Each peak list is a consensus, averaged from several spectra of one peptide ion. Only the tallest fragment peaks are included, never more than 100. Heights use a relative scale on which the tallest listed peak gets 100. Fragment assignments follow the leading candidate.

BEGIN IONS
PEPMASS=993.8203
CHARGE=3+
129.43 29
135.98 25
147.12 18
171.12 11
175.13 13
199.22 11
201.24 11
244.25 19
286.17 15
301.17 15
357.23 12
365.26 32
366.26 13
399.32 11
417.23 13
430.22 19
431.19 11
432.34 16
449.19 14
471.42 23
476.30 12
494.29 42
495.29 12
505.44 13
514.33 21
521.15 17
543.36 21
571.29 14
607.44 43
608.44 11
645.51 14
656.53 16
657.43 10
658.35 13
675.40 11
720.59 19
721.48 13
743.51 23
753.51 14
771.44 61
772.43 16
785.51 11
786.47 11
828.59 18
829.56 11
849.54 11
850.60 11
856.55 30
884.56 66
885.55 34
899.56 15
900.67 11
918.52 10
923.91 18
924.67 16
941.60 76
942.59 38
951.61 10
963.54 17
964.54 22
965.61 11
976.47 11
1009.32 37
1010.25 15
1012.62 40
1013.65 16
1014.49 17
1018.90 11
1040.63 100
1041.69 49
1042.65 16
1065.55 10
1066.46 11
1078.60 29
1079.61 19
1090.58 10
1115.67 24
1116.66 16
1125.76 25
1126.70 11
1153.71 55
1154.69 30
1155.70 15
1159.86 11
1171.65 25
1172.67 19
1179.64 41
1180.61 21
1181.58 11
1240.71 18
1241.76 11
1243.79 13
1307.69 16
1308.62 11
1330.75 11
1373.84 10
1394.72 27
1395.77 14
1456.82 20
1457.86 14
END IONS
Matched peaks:
147.12 y1 +K
365.26 y3 +M[+15.9949]A
494.29 y4 +E
607.44 y5 +L
849.54 y7 +EL
963.54 y8 +N
1078.60 y9 +D
1179.64 y10 +T
1308.62 y11 +Q[+0.9840]
399.32 b3 +LRE
514.33 b4 +D
571.29 b5 +G
286.17 b5²⁺
658.35 b6 +S
771.44 b7 +L
884.56 b8 +I
941.60 b9 +G
471.42 b9²⁺
1040.63 b10 +V
1153.71 b11 +L
1240.71 b12 +S
1456.82 b14 +TD
951.61 b18²⁺
1009.32 b19²⁺ +D
1243.79 b23²⁺
201.24 y2-NH3
476.30 y4-H2O
543.36 a5
743.51 a7
856.55 a8
1012.62 a10
1125.76 a11
753.51 y13-H2O²⁺ or b7-H2O
495.29 y4 iso1
608.44 y5 iso1
772.43 b7 iso1
885.55 b8 iso1
942.59 b9 iso1
1041.69 b10 iso1
1079.61 y9 iso1
1154.69 b11 iso1
1180.61 y10 iso1
1241.76 b12 iso1
1457.86 b14 iso1
Ranked matches:
* LREDGSLIGVLSTDQSQ[+0.9840]TDNELLEM[+15.9949]AK, probability 0.40
* LREDGSLIGVLSTDQ[+0.9840]SQTDNELLEM[+15.9949]AK, probability 0.40
* LREDGSLIGVLSTDQSQTDN[+0.9840]ELLEM[+15.9949]AK, probability 0.20
Same sequence; the site is what is uncertain.

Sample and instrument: The sample originates from Zea mays. Method used for fragmentation: HCD. Fragment m/z values are accurate only to about 0.5.